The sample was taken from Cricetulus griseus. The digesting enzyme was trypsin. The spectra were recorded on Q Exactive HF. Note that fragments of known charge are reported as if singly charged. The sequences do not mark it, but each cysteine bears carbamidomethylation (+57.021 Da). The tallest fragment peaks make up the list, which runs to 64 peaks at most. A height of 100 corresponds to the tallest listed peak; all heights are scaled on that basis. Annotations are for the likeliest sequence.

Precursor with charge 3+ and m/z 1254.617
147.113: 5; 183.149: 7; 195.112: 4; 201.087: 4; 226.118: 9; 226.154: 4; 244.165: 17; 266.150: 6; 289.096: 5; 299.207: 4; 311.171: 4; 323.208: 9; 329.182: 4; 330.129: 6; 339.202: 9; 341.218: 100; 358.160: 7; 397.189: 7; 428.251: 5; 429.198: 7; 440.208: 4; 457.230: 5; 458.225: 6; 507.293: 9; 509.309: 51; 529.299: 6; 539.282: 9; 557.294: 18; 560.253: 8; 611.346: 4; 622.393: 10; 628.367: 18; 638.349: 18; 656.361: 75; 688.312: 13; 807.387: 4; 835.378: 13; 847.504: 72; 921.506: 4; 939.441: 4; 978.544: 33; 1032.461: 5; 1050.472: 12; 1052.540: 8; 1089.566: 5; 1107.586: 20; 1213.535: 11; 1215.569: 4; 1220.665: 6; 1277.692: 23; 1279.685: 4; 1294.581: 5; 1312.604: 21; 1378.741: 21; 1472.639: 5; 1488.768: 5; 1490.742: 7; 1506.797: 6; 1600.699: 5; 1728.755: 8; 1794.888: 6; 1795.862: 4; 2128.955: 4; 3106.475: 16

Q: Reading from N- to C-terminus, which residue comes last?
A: Lysine, i.e. K.

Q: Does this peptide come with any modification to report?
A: None to report.

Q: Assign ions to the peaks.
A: 147.11 is y1 +K, 244.17 is y2 +P, 341.22 is y3 +P, 509.31 is y5 +PA, 622.39 is y6 +L, 847.50 is y8 +PQ, 978.54 is y9 +M, 1107.59 is y10 +E, 1220.67 is y11 +L, 1277.69 is y12 +G, 1378.74 is y13 +T, 1506.80 is y14 +Q, 1794.89 is y16 +CQ, 3106.48 is y27, 329.18 is b3 +KAE, 458.23 is b4 +E, 557.29 is b5 +V, 656.36 is b6 +V, 921.51 is b9 +PPA, 1052.54 is b10 +M, 1490.74 is b13 +YQF, 226.15 is y2-18, 323.21 is y3-18, 311.17 is b3-18, 539.28 is b5-18, 638.35 is b6-18, 529.30 is a5, 628.37 is a6, 195.11 is PP internal, 201.09 is AE internal, 226.12 is PQ internal, 266.15 is PPA internal, 289.10 is CQ internal, 330.13 is AEE internal, 339.20 is PQL internal, 358.16 is EEV internal, 397.19 is PPAM internal, 429.20 is AEEV internal, 457.23 is EEVV internal, 507.29 is PQLPA internal, 560.25 is PPAMY internal, 688.31 is PPAMYQ internal

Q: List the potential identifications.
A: KAEEVVPPAMYQFSQYVCQQTGLEMPQLPAPPK, 99%

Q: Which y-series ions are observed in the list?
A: y1, y2, y3, y5, y6, y8, y9, y10, y11, y12, y13, y14, y16 and y27.

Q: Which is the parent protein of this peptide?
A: MICOS complex subunit MIC13 (Micos13, G3HCJ0), residues 43 to 75.

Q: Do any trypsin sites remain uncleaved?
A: 1 skipped, after K1.

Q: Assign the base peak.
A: m/z 341.218 is y3: the last 3 residues (PPK), charge 1+.